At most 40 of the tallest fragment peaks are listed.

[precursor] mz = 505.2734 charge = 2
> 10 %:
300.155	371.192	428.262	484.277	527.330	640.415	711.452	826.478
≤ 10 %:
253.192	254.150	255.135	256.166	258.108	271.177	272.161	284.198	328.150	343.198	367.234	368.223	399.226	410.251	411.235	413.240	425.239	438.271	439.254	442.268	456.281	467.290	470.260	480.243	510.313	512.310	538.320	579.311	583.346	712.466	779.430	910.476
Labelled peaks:
480.24 → y4
579.31 → y5
779.43 → y7
910.48 → y8
Top hit: VMSIVFGEK (very likely)
Modifications: none | Molecular formula: C46H76N10O13S | Calculated monoisotopic mass: 1008.5314 Da | Share of listed intensity explained: 2% | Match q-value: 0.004 | Measured neutral mass: 1008.532 Da
Likely interfering peptide: ALDALVPVGR, 2+, precursor 505.80. Ions: b3 300.16, b4 371.19, y4 428.26, b5 484.28, y5 527.33, b6 583.35, y6 640.42, y7 711.45, y8 826.48

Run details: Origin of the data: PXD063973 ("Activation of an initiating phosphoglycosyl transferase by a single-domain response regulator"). The sample derives from Myxococcus xanthus DK 1622. Sample conditions: strain: DK1622 background; material: cells. The protease used was trypsin. MS/MS on Orbitrap Exploris 480, fragmentation by HCD.